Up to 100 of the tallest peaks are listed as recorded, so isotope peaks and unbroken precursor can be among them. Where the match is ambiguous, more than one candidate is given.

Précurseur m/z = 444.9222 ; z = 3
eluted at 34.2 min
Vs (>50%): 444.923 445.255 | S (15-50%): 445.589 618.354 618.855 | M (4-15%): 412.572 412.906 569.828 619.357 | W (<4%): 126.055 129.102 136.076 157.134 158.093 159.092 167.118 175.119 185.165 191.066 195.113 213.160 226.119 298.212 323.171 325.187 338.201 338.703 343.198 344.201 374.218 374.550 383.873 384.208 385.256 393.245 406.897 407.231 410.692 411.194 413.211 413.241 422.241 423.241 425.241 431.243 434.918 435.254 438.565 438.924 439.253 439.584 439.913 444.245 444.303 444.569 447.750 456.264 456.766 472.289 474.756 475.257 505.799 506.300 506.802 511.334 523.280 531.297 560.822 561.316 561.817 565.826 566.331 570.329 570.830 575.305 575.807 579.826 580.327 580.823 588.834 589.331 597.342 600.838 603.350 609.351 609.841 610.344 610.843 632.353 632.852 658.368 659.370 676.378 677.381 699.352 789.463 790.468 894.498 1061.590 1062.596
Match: PPQVPRWSPIR
P(correct): 0.99
Formula: C62H97N19O14
Matched intensity: 95%
Bond coverage: 9 of 10
Precursor neutral mass: 1331.745 Da
Explained peaks: y1 = 175.12; y3 = 385.26; y4 = 472.29; y5 = 658.37; y7 2+ = 456.26; y8 2+ = 505.80; y9 2+ = 569.83; y10 2+ = 618.35; y10 3+ = 412.57; b2 = 195.11; b3 = 323.17; b4 = 422.24; b6 2+ = 338.20; b7 2+ = 431.24; b8 2+ = 474.76; b9 2+ = 523.28; b10 2+ = 579.83; y1-NH3 = 158.09; y7-NH3 = 894.50; y7-NH3 2+ = 447.75; y9-H2O 2+ = 560.82; y9-NH3 2+ = 561.32; y10-H2O 2+ = 609.35; y10-NH3 2+ = 609.84; a2 = 167.12; prec-H2O 3+ = 438.92; prec 3+ = 444.92; int PQ = 226.12; int PQV = 325.19; W immonium = 159.09; b6 2+ M+1 = 338.70; y10 3+ M+1 = 412.91; y10 3+ M+2 = 413.24; prec 3+ M+1 = 445.26; prec 3+ M+2 = 445.59; y7 2+ M+1 = 456.77; b8 2+ M+1 = 475.26; y8 2+ M+1 = 506.30; y8 2+ M+2 = 506.80; y9-NH3 2+ M+1 = 561.82; y9 2+ M+1 = 570.33; y9 2+ M+2 = 570.83; b10 2+ M+1 = 580.33; b10 2+ M+2 = 580.82; y10-NH3 2+ M+1 = 610.34; y10-NH3 2+ M+2 = 610.84; y10 2+ M+1 = 618.86; y10 2+ M+2 = 619.36; y5 M+1 = 659.37

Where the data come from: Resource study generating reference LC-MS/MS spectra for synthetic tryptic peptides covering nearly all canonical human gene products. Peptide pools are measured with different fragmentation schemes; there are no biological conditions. MS/MS fragmentation: HCD. Material: synthetic peptides.